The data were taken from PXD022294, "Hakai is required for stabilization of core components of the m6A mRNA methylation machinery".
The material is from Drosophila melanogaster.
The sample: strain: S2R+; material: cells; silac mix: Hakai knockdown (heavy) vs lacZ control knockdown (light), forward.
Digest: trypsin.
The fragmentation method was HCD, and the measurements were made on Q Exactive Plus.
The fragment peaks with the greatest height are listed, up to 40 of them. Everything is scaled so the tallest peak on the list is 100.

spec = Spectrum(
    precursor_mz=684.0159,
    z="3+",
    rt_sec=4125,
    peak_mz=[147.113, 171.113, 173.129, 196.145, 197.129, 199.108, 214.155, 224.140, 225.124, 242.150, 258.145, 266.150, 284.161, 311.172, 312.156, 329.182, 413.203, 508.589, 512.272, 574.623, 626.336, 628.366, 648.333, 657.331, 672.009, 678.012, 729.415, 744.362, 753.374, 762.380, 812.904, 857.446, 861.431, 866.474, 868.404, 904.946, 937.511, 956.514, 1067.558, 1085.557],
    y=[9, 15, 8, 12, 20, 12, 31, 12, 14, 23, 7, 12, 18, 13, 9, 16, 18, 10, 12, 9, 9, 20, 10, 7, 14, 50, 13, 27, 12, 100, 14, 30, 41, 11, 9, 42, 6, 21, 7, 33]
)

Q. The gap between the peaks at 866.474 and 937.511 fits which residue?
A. The gap amounts to 71.037; the matching residue is alanine (A) at residue mass 71.037.

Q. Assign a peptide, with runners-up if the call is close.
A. QLSPTPMTQEAHTPAALEK
Confidence: 99%

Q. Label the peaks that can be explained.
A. 147.11: y1; 628.37: y6; 729.42: y7; 866.47: y8; 937.51: y9; 648.33: y12 2+; 762.38: y14 2+; 812.90: y15 2+; 861.43: y16 2+; 574.62: y16 3+; 904.95: y17 2+; 242.15: b2; 329.18: b3; 258.15: y2-H2O; 753.37: y14-H2O 2+; 224.14: b2-H2O; 225.12: b2-NH3; 311.17: b3-H2O; 312.16: b3-NH3; 214.16: a2; 678.01: p-H2O 3+; 171.11: internal PT-CO; 199.11: internal PT